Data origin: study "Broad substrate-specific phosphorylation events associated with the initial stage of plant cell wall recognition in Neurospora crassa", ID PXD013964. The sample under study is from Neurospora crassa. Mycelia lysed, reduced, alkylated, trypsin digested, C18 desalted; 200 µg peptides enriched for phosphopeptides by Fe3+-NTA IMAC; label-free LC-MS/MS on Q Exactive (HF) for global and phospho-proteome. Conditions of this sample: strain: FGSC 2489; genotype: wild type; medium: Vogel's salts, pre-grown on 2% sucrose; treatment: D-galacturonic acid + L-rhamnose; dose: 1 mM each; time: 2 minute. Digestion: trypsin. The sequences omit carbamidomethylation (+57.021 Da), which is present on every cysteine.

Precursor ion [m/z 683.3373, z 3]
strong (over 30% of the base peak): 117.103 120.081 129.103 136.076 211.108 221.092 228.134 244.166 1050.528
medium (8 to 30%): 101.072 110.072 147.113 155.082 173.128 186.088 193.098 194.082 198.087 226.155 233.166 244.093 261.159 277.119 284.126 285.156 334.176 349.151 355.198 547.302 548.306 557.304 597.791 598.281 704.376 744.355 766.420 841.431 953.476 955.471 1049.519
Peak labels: y1+ = 147.113, y2+ = 244.166, y5+ = 557.304, y6+ = 704.376, y7+ = 841.431, y8+ = 955.471, y12++ = 744.355, b2+ = 228.134, b3+ = 285.156, y1-H2O+ = 129.103, y2-H2O+ = 226.155, y3-NH3+ = 355.198, y10-NH3++ = 597.791, b2-NH3+ = 211.108, QG internal = 186.088, GY-CO internal = 193.098, GY internal = 221.092, LF-CO internal = 233.166, LF internal = 261.159, FE internal = 277.119, GYL internal = 334.176, QGY internal = 349.151, immonium Q = 101.072, immonium H = 110.072, immonium F = 120.081, immonium Y = 136.076
Assignment: VQGYLFEQQNHFANQPK
ID confidence: very strong
Alternatives: nothing close
Modifications: none; Formula: C93H134N26O27; Calculated monoisotopic mass: 2046.9912 Da; Explained intensity: 71%; Source protein: NADH-ubiquinone oxidoreductase 12 kDa subunit, mitochondrial (nuo-12.3, Q03015); Location: 87-103; Species: Neurospora crassa; Observed mass: 2046.990 Da; Residues whose order the peaks leave open: V1-Q2, Y4-L5, F6-Q9, A13-Q15